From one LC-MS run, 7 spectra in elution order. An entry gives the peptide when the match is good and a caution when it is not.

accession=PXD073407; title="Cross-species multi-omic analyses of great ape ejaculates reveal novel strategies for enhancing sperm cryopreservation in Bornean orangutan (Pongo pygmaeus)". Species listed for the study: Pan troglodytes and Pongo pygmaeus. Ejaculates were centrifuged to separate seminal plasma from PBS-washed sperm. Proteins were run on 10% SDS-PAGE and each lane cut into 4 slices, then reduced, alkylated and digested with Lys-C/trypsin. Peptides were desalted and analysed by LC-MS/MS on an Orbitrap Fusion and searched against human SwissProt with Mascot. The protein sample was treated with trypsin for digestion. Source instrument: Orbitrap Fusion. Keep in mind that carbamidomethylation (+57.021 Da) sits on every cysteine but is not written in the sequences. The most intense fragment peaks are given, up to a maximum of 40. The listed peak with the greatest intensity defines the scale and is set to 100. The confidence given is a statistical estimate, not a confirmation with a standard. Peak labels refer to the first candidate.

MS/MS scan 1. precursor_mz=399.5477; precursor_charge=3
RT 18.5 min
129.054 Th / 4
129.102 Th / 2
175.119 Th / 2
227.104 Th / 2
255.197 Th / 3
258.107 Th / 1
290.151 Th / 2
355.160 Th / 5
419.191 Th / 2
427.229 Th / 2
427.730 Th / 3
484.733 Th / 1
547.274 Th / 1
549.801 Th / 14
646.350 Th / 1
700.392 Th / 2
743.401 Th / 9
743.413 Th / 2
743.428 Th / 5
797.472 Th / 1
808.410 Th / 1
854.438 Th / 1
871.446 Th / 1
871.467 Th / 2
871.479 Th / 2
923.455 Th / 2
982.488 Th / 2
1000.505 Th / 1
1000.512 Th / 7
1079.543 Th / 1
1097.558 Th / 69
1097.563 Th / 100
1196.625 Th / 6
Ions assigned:
| m/z | ion |
|---|---|
| 175.119 | y1+ |
| 290.151 | y2+ |
| 419.191 | y3+ |
| 547.274 | y4+ |
| 646.350 | y5+ |
| 743.401 | y6+ |
| 871.467 | y7+ |
| 1000.505 | y8+ |
| 1097.558 | y9+ |
| 854.438 | y7-NH3+ |
| 427.229 | y7-H2O++ |
| 427.730 | y7-NH3++ |
| 982.488 | y8-H2O+ |
| 1079.543 | y9-H2O+ |
| 1196.625 | parent+ |
| 355.160 | internal PEQ |
Plausible peptides:
* VPEQPVKEDR | 0.99
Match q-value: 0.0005
Organism: Pan troglodytes
Measured neutral mass: 1195.621 Da

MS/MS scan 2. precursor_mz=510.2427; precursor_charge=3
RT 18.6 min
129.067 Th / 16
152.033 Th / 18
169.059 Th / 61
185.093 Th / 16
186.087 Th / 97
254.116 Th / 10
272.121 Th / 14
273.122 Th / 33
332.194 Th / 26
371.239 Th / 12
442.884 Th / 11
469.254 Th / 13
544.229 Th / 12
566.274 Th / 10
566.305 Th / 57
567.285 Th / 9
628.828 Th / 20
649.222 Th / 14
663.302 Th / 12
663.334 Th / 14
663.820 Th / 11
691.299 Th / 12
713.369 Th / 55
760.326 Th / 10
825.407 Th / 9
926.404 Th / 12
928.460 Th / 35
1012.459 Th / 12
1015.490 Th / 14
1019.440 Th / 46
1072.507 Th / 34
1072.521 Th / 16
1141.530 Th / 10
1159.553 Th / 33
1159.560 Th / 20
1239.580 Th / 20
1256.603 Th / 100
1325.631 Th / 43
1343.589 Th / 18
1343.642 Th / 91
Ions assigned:
| m/z | ion |
|---|---|
| 332.194 | y3+ |
| 469.254 | y4+ |
| 566.305 | y5+ |
| 713.369 | y6+ |
| 928.460 | y8+ |
| 1015.490 | y9+ |
| 1072.521 | y10+ |
| 1159.553 | y11+ |
| 1256.603 | y12+ |
| 1343.642 | y13+ |
| 186.087 | b2+ |
| 273.122 | b3+ |
| 1141.530 | y11-H2O+ |
| 1239.580 | y12-NH3+ |
| 1325.631 | y13-H2O+ |
| 663.820 | y13-NH3++ |
| 169.059 | b2-NH3+ |
| 185.093 | internal SP |
Plausible peptides:
* GQSPSGSSQFPHGQK | 0.99
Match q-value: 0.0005
Organism: Pongo pygmaeus
Measured neutral mass: 1527.706 Da

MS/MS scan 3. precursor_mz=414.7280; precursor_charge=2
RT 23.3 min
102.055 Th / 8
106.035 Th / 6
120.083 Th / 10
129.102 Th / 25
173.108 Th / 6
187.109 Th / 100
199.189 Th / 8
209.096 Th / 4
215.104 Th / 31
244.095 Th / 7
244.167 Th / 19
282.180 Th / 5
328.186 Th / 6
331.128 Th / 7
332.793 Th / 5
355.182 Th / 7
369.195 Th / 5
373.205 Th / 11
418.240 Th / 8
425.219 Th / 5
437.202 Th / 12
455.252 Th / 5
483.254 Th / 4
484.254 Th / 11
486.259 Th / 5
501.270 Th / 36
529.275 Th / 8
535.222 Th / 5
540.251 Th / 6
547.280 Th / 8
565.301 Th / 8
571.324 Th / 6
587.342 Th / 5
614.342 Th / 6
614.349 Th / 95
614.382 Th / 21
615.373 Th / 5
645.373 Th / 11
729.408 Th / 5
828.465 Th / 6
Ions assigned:
| m/z | ion |
|---|---|
| 244.167 | y2+ |
| 373.205 | y3+ |
| 501.270 | y4+ |
| 614.349 | y5+ |
| 215.104 | b2+ |
| 328.186 | b3+ |
| 129.102 | y1-H2O+ |
| 483.254 | y4-H2O+ |
| 187.109 | a2+ |
| 102.055 | imm. E |
Plausible peptides:
* DVLQEPK | 0.50
Measured neutral mass: 827.441 Da

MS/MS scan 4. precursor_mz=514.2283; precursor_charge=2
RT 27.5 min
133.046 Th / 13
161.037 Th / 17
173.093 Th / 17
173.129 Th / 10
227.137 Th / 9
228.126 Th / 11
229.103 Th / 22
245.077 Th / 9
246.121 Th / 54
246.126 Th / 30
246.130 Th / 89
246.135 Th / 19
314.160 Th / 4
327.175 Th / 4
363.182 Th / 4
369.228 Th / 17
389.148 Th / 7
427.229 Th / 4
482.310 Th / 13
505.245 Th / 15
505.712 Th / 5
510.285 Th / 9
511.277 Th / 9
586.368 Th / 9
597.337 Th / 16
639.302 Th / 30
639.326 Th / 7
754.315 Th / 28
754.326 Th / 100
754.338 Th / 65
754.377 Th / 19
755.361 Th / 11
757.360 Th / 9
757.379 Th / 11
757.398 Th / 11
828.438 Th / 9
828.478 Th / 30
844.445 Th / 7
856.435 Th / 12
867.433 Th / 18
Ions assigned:
| m/z | ion |
|---|---|
| 639.302 | y5+ |
| 754.338 | y6+ |
| 867.433 | y7+ |
| 389.148 | b3+ |
| 246.126 | a2+ |
| 505.712 | parent-NH3++ |
Plausible peptides:
* CIDEFSTR | 0.90
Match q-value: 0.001
Organism: Pan troglodytes
Measured neutral mass: 1026.442 Da
Likely co-fragmented peptide: TAVCDIPPR, 2+, precursor 514.76. Ions: b2+ 173.093, y3+ 369.228, y4+ 482.310, y5+ 597.337, b7+ 757.360, y7+ 856.435

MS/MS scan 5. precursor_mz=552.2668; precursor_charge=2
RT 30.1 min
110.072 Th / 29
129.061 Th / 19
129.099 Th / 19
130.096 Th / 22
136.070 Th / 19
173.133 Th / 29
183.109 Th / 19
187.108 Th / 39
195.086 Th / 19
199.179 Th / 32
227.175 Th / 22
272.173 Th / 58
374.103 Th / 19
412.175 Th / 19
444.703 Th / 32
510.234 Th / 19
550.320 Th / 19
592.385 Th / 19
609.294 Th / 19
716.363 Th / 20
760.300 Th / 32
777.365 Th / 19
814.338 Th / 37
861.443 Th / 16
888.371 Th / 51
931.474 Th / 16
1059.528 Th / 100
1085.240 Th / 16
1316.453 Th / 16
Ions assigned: none
Plausible peptides: no peptide assigned
Measured neutral mass: 1102.519 Da

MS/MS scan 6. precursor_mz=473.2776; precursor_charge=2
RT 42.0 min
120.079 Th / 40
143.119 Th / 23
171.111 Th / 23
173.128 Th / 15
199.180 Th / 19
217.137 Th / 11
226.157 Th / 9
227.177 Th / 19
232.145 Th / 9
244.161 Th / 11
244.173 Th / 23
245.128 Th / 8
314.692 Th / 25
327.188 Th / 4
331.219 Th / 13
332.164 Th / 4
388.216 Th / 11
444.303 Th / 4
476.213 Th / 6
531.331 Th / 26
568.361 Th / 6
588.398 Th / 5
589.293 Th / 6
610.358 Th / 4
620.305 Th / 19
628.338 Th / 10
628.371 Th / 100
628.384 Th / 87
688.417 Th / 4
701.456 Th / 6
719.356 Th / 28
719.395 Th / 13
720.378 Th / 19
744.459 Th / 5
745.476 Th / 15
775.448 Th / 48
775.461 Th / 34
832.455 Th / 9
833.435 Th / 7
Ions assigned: none
Plausible peptides: no confident match
Measured neutral mass: 944.541 Da

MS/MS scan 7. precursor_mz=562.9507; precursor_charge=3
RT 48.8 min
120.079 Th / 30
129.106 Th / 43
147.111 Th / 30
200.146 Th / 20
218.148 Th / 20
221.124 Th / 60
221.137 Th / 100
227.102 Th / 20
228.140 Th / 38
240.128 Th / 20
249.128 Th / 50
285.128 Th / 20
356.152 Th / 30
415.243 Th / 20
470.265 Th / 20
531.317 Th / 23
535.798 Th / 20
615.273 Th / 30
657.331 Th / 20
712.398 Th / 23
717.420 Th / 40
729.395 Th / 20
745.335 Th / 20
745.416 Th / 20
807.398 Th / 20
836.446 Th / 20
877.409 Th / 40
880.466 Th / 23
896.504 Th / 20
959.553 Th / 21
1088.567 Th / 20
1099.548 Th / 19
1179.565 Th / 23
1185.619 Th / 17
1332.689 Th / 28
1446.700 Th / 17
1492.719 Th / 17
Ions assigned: none
Plausible peptides: none found
Measured neutral mass: 1685.830 Da